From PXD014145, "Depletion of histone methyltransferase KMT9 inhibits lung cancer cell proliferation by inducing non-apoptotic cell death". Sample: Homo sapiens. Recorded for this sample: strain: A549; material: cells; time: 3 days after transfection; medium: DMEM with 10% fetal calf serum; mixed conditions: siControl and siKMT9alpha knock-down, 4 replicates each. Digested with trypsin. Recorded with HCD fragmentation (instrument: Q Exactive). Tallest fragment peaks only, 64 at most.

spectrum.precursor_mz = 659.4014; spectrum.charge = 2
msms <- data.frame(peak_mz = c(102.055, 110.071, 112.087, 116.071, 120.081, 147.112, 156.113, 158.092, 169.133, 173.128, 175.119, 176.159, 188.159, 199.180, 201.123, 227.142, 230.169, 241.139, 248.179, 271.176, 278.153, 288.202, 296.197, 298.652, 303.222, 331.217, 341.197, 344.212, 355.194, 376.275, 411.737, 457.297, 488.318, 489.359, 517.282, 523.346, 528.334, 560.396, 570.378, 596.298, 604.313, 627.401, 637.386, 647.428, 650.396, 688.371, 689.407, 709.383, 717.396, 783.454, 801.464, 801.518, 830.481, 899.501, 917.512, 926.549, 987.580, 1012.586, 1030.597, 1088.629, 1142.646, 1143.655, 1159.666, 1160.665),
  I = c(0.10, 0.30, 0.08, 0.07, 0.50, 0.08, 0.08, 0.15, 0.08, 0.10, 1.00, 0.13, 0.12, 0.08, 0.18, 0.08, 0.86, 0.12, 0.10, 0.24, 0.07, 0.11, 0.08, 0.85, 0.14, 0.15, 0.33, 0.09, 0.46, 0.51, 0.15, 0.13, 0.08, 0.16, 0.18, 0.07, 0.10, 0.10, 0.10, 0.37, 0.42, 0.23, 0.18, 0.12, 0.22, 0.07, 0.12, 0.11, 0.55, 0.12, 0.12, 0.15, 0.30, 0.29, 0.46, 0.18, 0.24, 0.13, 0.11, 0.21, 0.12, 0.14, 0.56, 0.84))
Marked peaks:
175.119 y1 +R
288.202 y2 +L
488.318 y4 +SL
801.518 y7 +SIL
987.580 y9 +GE
331.217 b1 +[+229.1629]-T
517.282 b3 +GE
604.313 b4 +S
717.396 b5 +I
830.481 b6 +L
917.512 b7 +S
1030.597 b8 +L
158.092 y1-NH3
271.176 y2-NH3
899.501 b7-H2O
1012.586 b8-H2O
303.222 a1
650.396 prec-H2O^2
102.055 immonium E
112.087 immonium R-NH3
230.169 cleaved tag
Sequence: [+229.1629]-TGESILSLLR - firm, 99%
Modifications: a TMT 6/10/11-plex tag on the N-terminus; Formula: C55[13C]4H105N14[15N]O18; Intensity explained: 41%; Bonds covered: 8 of 9; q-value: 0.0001; Source protein: Dol-P-Man:Man(5)GlcNAc(2)-PP-Dol alpha-1,3-mannosyltransferase (ALG3, Q92685); Position in protein: 312-321; Species: Homo sapiens
Further peaks fit a co-eluting peptide: [+229.1629]-NIIGSSPVADFSAIK[+229.1629], charge 3, m/z 659.72; its peaks: y1 376.275, b2 457.297, y2 489.359, y3 560.396, b3 570.378, b4 627.401, y4 647.428, b6 801.464